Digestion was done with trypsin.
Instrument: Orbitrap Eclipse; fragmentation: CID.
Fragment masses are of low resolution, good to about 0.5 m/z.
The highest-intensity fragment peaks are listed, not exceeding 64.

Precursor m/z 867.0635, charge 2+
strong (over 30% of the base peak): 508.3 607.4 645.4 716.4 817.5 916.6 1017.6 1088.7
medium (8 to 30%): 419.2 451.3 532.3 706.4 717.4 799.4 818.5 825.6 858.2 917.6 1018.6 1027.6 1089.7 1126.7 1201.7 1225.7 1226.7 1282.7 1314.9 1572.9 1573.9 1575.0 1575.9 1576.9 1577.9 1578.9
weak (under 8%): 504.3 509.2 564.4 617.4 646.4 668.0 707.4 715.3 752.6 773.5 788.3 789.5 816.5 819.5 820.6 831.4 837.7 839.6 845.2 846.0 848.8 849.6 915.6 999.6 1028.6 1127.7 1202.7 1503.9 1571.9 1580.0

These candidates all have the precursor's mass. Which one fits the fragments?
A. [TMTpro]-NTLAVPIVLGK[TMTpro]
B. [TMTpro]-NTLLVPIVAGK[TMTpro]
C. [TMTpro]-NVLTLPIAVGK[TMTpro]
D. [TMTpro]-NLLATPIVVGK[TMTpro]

D.

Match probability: 0.99
Explained peaks: y_1 = 451.3 | y_2 = 508.3 | y_3 = 607.4 | y_4 = 706.4 | y_6 = 916.6 | y_7 = 1017.6 | y_8 = 1088.7 | y_9 = 1201.7 | y_10 = 1314.9 | b_1 = 419.2 | b_2 = 532.3 | b_3 = 645.4 | b_4 = 716.4 | b_5 = 817.5 | b_7 = 1027.6 | b_8 = 1126.7 | b_9 = 1225.7 | b_10 = 1282.7 | b_5-18 = 799.4 | a_2 = 504.3 | a_3 = 617.4 | a_5 = 789.5 | precursor-18^2 = 858.2 | y_2 isotope = 509.2 | b_3 isotope = 646.4 | y_4 isotope = 707.4 | b_4 isotope = 717.4 | b_5 isotope = 818.5 | y_6 isotope = 917.6 | y_7 isotope = 1018.6 | b_7 isotope = 1028.6 | y_8 isotope = 1089.7 | b_8 isotope = 1127.7 | y_9 isotope = 1202.7 | b_9 isotope = 1226.7